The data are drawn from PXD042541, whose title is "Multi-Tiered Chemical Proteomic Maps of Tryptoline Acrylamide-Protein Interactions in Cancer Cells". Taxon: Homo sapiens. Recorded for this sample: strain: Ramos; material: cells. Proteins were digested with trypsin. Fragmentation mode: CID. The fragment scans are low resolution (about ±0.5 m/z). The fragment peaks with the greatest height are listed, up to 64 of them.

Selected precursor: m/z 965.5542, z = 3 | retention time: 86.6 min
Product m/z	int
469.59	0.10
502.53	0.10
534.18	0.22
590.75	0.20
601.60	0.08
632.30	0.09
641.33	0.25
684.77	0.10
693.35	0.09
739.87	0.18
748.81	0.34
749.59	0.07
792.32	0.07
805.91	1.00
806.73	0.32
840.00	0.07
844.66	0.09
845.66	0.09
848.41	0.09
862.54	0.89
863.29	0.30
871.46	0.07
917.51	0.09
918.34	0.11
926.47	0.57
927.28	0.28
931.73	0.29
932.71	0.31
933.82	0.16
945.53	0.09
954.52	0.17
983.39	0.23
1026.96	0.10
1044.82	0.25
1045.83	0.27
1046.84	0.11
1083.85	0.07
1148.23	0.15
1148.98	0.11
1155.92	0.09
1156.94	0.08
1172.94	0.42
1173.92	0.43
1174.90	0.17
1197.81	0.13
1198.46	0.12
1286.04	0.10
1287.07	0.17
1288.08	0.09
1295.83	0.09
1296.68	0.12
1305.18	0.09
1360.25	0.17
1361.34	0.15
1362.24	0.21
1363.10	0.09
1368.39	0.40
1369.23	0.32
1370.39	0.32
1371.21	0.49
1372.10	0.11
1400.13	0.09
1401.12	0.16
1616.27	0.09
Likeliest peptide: [TMTpro]-K[TMTpro]AEELTSQNIQLSNEVTLLR (99%)
Formula: C113[13C]14H218N30[15N]4O41; Calculated monoisotopic mass: 2893.6370 Da; Precursor error: +1.3 ppm; Protein's organism: Homo sapiens
Ion assignments: 469.59: b3++, 502.53: y4, 534.18: b4++, 590.75: b5++, 601.60: y5, 641.33: b6++, 684.77: b7++, 748.81: b8++, 805.91: b9++, 844.66: y7, 926.47: b11++, 931.73: y8, 1044.82: y9, 1172.94: y10, 1286.04: y11, 1400.13: y12